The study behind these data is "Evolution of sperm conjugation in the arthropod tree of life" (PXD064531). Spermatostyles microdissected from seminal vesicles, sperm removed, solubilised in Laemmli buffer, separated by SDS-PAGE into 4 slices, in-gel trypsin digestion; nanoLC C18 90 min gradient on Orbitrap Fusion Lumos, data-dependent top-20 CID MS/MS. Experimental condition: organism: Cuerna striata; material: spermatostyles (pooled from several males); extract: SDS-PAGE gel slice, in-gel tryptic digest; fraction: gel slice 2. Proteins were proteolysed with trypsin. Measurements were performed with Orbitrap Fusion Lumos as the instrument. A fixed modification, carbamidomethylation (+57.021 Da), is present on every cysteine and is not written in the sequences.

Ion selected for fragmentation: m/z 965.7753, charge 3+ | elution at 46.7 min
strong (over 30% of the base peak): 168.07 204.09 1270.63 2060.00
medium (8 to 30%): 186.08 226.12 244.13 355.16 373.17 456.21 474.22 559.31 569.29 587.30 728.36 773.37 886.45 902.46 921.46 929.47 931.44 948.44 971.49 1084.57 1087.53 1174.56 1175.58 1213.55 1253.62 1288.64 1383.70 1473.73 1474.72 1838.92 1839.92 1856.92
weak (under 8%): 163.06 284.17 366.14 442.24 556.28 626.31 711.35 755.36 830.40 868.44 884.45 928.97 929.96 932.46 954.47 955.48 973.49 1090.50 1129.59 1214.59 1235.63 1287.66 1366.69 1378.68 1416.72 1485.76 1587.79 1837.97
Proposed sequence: DKETIGELSGVTANGTHK with an N-glycan of about 1038 Da, composition not settled - highly likely
Fragment ions:
Y1	2060.00
ox HexNAc	204.09
ox HexNAc-2H2O	168.07
y13	1270.63
Y0	1856.92
ox HexNAc-H2O	186.08
y10	971.49
b4	474.22
y13-NH3	1253.62
b3	373.17
b5	587.30
b7	773.37
b5-H2O	569.29
b8	886.45
b2	244.13
b4-H2O	456.21
b2-H2O	226.12
y14	1383.70
y7	728.36
a5	559.31
b3-H2O	355.16
y11	1084.57
y2	284.17
b9	973.49
y4	442.24
y9	884.45
y5	556.28
ox HexHexNAc	366.14
b6-H2O	626.31
Y0 2+	928.97
b8-H2O	868.44
b9-H2O	955.48
y10-NH3	954.47
b11	1129.59
y7-NH3	711.35
b7-H2O	755.36
y14-NH3	1366.69